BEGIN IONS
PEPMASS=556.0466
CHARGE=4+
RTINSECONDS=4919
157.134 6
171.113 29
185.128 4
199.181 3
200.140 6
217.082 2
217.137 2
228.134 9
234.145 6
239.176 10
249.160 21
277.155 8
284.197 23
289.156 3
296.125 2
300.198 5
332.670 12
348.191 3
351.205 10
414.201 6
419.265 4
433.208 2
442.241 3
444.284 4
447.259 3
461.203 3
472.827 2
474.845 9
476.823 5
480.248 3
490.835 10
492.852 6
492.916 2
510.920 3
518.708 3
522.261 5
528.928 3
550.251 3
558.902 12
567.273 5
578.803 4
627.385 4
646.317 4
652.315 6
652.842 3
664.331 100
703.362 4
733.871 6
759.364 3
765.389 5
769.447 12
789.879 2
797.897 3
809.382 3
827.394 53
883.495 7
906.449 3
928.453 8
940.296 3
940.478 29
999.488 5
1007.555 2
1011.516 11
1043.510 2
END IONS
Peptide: (+57.02)-LTKNLQYFIHDKISNDSK
Estimated confidence: very low
Other contenders: LTK(+57.02)NLQYFIHDKISNDSK, very low
Fragment matches, assuming the first: 234.145 (y2), 550.251 (y5), 906.449 (y8), 1043.510 (y9), 522.261 (y9^2+), 578.803 (y10^2+), 733.871 (y12^2+), 797.897 (y13^2+), 171.113 (b1), 627.385 (b5)

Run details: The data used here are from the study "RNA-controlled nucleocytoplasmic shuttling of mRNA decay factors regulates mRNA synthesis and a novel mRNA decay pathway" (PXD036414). Taxonomy: Saccharomyces cerevisiae. Sample conditions: treatment: anti-FLAG pull-down (bait Xrn1-FLAG); extract: SDS-PAGE in-gel tryptic digest. The protease used was trypsin. Peptides were fragmented with HCD and the spectra were recorded on Q Exactive.